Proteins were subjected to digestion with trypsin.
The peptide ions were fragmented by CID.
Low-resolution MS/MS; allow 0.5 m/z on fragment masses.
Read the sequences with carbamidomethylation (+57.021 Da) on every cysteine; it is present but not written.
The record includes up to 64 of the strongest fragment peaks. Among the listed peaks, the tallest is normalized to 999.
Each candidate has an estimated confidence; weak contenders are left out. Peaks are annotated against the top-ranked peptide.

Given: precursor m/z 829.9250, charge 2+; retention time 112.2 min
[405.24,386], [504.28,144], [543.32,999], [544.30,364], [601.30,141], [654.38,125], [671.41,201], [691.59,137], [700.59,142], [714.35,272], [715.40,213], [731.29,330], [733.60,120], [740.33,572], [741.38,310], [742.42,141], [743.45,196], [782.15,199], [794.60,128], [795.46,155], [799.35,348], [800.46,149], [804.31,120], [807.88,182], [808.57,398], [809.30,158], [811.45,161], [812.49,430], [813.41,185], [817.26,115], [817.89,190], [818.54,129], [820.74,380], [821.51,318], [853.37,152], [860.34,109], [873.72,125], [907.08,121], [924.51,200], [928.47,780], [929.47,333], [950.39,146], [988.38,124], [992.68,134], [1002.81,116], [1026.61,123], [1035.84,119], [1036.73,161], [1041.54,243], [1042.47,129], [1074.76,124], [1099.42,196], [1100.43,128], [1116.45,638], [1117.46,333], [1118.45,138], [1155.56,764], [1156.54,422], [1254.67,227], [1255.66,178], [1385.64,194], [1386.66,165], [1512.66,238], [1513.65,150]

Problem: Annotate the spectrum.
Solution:
ion	m/z
b3	405.24
b4	504.28
y4	543.32
y4 13C	544.30
b5-17	601.30
y5-17	654.38
y5	671.41
b6-17	714.35
b6	731.29
y6	799.35
y6 13C	800.46
prec-18^2	820.74
b7	860.34
y7	928.47
y7 13C	929.47
b8	988.38
y8	1041.54
y8 13C	1042.47
b9-17	1099.42
b9-17 13C	1100.43
b9	1116.45
b9 13C	1117.46
y9	1155.56
y9 13C	1156.54
y10	1254.67
y10 13C	1255.66
y11	1385.64
y11 13C	1386.66
b12	1512.66
b12 13C	1513.65

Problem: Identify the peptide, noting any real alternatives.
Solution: CLMVNIEQQPWIK
Estimated probability: 0.99